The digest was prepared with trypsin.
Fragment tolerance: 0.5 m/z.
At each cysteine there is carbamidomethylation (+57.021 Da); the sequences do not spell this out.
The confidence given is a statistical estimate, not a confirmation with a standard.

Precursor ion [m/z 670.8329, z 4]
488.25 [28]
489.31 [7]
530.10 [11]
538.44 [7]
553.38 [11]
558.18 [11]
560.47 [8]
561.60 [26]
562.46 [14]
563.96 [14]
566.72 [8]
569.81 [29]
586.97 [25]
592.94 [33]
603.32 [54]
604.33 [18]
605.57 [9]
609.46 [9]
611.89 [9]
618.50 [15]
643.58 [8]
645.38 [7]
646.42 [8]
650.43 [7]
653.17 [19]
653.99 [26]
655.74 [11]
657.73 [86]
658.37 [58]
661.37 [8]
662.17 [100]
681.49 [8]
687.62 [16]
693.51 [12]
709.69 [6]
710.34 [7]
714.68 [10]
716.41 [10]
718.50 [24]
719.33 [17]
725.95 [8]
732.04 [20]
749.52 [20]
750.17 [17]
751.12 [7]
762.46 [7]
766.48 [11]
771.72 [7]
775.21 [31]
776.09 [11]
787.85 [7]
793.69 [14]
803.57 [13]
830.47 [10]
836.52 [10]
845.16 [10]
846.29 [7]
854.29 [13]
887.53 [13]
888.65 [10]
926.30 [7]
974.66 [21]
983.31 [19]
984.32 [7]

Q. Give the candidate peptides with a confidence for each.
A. QHEHVSQYLLAELGTSGNLDGQQR
Chance of being right: 99%

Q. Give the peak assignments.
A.
488.25,y4
489.31,y4 iso1
538.44,y10++
603.32,y5
604.33,y5 iso1
618.50,b10++
653.99,b11++
716.41,y6
718.50,b6 or b12++
775.21,b13++
803.57,b14++
830.47,y7
836.52,y16++ or b23+++
854.29,b15++
887.53,y8
926.30,b17++
983.31,b18++